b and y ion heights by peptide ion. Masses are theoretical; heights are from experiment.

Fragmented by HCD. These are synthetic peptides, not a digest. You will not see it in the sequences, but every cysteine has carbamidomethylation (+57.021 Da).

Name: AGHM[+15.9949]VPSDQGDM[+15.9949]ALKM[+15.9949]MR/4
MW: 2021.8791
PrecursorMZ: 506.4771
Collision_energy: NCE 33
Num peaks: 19
129.066 6 b2
175.119 28 y1
266.125 26 b3
291.149 17 y4^2
305.144 7 b6^2
413.160 54 b4
453.195 24 y3
456.727 24 y7^2
504.560 5 y13^3
512.229 100 b5
514.240 14 y8^2
542.751 40 y9^2
581.290 25 y4
606.780 17 y10^2
664.294 52 y11^2
694.374 14 y5
696.313 5 b7
707.810 18 y12^2
765.411 14 y6

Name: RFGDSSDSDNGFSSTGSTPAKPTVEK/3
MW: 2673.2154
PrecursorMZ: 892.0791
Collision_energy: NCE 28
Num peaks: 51
147.113 17 y1
276.155 17 y2
304.177 3 b2
375.224 6 y3
435.258 41 y8^2
476.225 22 b4
485.782 13 y9^2
529.298 7 y10^2
541.213 7 b10^2
557.809 17 y11^2
563.257 5 b5
569.723 47 b11^2
573.324 79 y5
608.333 15 y12^2
643.258 12 b12^2
650.289 6 b6
651.849 17 y13^2
686.774 17 b13^2
695.365 20 y14^2
701.419 11 y6
765.316 22 b7
768.899 4 y15^2
772.456 6 y7
797.410 7 y16^2
809.324 2 b16^2
852.348 8 b8
852.840 5 b17^2
854.431 10 y17^2
869.509 100 y8
911.945 2 y18^2
955.461 7 y19^2
967.375 24 b9
970.557 18 y9
1057.589 16 y10
1081.418 15 b10
1100.006 5 y22^2
1114.610 39 y11
1138.440 42 b11
1150.507 2 b23^2
1186.030 2 y24^2
1200.041 3 b24^2
1215.658 17 y12
1264.562 6 b25^2
1285.508 27 b12
1302.690 16 y13
1372.540 13 b13
1389.722 21 y14
1459.572 6 b14
1560.620 5 b15
1617.641 3 b16
1805.721 6 b18

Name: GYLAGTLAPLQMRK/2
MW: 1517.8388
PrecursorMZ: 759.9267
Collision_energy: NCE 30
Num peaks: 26
147.113 6 y1
221.092 42 b2
303.214 4 y2
334.176 55 b3
405.213 10 b4
422.247 3 y7^2
462.235 4 b5
478.789 2 y8^2
529.313 3 y9^2
557.824 7 y10^2
562.313 4 y4
563.282 8 b6
593.342 15 y11^2
649.884 13 y12^2
675.397 3 y5
676.366 4 b7
731.416 3 y13^2
747.404 2 b8
772.450 100 y6
843.487 67 y7
956.571 39 y8
1057.619 21 y9
1114.640 55 y10
1185.677 35 y11
1298.761 3 y12
1372.741 2 b13

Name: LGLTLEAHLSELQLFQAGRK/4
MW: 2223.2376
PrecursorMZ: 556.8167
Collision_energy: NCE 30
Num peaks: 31
147.113 12 y1
171.113 28 b2
280.169 4 y5^2
284.197 9 b3
353.703 17 y6^2
360.235 9 y3
385.245 9 b4
410.245 9 y7^2
431.272 23 y4
474.275 8 y8^2
530.817 7 y9^2
533.298 7 y14^3
559.331 44 y5
576.313 14 y15^3
582.817 11 b11^2
614.007 35 y16^3
638.854 16 y11^2
639.359 11 b12^2
647.690 87 y17^3
685.385 39 y18^3
695.396 14 y12^2
704.392 100 y19^3
706.399 49 y6
763.926 26 y13^2
799.444 32 y14^2
819.484 28 y7
863.965 31 y15^2
920.507 18 y16^2
947.542 10 y8
971.031 20 y17^2
1164.626 8 b11

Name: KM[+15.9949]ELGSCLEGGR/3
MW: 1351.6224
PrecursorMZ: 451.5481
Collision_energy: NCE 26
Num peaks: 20
145.085 1 y3^2
175.119 5 y1
232.140 3 y2
266.148 4 y5^2
276.138 1 b2
288.147 2 b5^2
289.162 57 y3
331.663 5 b6^2
346.163 6 y6^2
389.679 2 y7^2
405.180 4 b3
411.678 2 b7^2
418.204 100 y4
518.264 7 b4
531.289 59 y5
575.286 19 b5
662.318 16 b6
691.319 11 y6
822.348 31 b7
935.432 5 b8

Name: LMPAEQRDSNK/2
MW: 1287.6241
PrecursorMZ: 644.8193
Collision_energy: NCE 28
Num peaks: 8
147.113 2 y1
245.132 3 b2
348.188 2 y3
413.222 1 b4
514.745 2 b9^2
522.757 100 y9^2
588.277 8 y10^2
1044.507 25 y9

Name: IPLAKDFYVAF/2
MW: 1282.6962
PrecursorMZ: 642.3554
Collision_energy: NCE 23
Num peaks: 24
166.086 33 y1
211.144 15 b2
237.123 82 y2
324.228 6 b3
336.192 8 y3
395.265 5 b4
474.763 8 b8^2
499.255 3 y4
523.360 4 b5
524.297 45 b9^2
537.287 4 y9^2
559.816 100 b10^2
585.813 94 y10^2
638.387 2 b6
646.324 1 y5
761.350 1 y6
785.456 5 b7
889.445 4 y7
948.519 19 b8
960.483 9 y8
1047.587 64 b9
1073.567 16 y9
1118.625 20 b10
1170.619 9 y10

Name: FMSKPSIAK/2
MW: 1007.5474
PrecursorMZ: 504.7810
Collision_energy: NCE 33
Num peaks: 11
147.113 100 y1
218.150 24 y2
279.116 8 b2
331.234 20 y3
365.727 5 y7^2
431.247 18 y8^2
515.319 90 y5
643.414 15 y6
730.446 100 y7
791.412 9 b7
861.486 31 y8